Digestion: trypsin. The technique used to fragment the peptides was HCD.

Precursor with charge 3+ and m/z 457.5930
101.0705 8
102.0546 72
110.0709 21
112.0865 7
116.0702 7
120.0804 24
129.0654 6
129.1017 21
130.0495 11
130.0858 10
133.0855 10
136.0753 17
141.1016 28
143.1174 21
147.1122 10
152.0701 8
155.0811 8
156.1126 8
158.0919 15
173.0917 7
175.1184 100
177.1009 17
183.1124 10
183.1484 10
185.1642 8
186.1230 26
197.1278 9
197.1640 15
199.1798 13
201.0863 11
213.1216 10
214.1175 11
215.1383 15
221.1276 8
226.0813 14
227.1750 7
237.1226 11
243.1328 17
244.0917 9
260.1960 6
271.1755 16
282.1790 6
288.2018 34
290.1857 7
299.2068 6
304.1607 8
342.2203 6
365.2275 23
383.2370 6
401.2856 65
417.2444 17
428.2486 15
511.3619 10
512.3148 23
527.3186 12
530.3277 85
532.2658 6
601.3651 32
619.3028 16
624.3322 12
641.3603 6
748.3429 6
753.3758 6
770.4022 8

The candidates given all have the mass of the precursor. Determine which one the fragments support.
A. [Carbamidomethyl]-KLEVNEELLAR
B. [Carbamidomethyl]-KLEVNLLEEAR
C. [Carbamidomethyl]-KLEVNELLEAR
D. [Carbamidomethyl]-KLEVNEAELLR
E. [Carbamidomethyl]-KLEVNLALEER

Selected: D, [Carbamidomethyl]-KLEVNEAELLR.

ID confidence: probable
Annotated peaks: 102.0546 imm. E, 112.0865 imm. R-17, 141.1016 b2-18(2+), 158.0919 y1-17, 173.0917 EA-28 internal, 175.1184 y1, 186.1230 b1, 199.1798 LL-28 internal, 201.0863 EA internal, 214.1175 VN internal, 215.1383 LE-28 internal, 226.0813 NE-18 internal, 227.1750 LL internal, 243.1328 LE internal, 244.0917 NE internal, 271.1755 y2-17, 282.1790 b2-17, 288.2018 y2, 299.2068 b2, 401.2856 y3, 428.2486 b3, 512.3148 y4-18, 527.3186 b4, 530.3277 y4, 601.3651 y5, 624.3322 b5-17, 641.3603 b5, 753.3758 b6-17, 770.4022 b6